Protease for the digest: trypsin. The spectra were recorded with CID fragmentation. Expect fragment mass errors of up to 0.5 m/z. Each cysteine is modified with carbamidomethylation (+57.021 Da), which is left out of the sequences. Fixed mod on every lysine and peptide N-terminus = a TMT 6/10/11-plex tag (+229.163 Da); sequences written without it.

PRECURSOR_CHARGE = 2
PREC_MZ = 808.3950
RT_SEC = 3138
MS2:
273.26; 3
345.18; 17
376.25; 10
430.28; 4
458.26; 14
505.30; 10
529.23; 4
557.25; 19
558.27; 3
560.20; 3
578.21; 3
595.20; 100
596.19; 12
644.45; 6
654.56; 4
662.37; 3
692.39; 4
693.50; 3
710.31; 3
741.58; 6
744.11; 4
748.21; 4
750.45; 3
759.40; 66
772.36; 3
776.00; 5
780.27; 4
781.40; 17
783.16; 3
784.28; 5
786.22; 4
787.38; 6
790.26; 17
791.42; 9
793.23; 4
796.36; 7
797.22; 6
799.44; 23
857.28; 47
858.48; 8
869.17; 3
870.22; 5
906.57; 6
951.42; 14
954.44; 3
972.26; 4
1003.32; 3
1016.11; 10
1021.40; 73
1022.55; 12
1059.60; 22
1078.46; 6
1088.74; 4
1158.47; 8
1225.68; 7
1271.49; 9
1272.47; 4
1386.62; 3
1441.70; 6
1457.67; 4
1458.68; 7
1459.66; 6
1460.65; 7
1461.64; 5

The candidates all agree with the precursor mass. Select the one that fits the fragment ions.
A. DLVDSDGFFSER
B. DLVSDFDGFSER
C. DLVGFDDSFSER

DLVSDFDGFSER, option B.

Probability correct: 99%
Ion assignments:
b1	345.18
a2	430.28
b2	458.26
a3	529.23
b3	557.25
b3+i	558.27
y5-NH3	578.21
y5	595.20
y5+i	596.19
b4	644.45
y6-H2O	692.39
y6	710.31
b5	759.40
prec-H2O^2	799.44
y7	857.28
b6	906.57
y8-H2O	954.44
y8	972.26
b7-H2O	1003.32
b7	1021.40
b7+i	1022.55
y9	1059.60
b8	1078.46
y10	1158.47
b9	1225.68
y11	1271.49
y11+i	1272.47
b11	1441.70